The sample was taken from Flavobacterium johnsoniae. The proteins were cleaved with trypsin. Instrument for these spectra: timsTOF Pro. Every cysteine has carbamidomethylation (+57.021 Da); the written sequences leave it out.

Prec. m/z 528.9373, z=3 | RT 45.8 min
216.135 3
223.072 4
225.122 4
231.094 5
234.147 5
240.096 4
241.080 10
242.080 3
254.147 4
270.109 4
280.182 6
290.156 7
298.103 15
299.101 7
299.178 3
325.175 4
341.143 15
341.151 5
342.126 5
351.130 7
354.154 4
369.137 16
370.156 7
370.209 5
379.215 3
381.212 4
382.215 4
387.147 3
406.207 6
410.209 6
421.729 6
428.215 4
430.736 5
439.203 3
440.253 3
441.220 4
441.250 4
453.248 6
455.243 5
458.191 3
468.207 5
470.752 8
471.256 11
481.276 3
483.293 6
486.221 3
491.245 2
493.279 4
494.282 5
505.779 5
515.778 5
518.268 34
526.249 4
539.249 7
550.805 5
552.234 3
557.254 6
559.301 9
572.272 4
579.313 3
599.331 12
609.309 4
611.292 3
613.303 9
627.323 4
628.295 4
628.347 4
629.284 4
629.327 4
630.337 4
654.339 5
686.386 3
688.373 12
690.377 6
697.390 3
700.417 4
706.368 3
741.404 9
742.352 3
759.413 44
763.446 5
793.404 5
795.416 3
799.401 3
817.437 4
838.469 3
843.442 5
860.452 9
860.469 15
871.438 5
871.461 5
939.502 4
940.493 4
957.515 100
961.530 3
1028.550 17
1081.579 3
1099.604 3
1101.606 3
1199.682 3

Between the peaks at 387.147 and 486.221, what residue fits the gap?
Gap of 99.074 observed, consistent with residue mass 99.068 for valine (V).

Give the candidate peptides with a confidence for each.
EEGAVAAPTAGLHFSK - 99%

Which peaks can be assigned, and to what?
216.135 = y2-H2O | 231.094 = a2 | 234.147 = y2 | 241.080 = b2-H2O | 298.103 = b3-H2O | 369.137 = b4-H2O | 381.212 = y3 | 387.147 = b4 | 421.729 = y8-H2O²⁺ | 430.736 = y8²⁺ | 440.253 = internal-PTAGL | 455.243 = internal-GLHF | 468.207 = b5-H2O | 470.752 = y9-NH3²⁺ | 486.221 = b5 | 505.779 = y10-H2O²⁺ | 518.268 = y4 | 539.249 = b6-H2O | 557.254 = b6 | 628.295 = b7 | 688.373 = y6 | 741.404 = y7-H2O | 759.413 = y7 | 843.442 = y8-NH3 | 860.469 = y8 | 939.502 = y9-H2O | 940.493 = y9-NH3 | 957.515 = y9 | 1028.550 = y10 | 1081.579 = y11-H2O | 1099.604 = y11

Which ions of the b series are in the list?
b4, b5, b6 and b7.

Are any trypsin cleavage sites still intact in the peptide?
Zero.

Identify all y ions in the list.
y2, y3, y4, y6, y7, y8, y9, y10 and y11.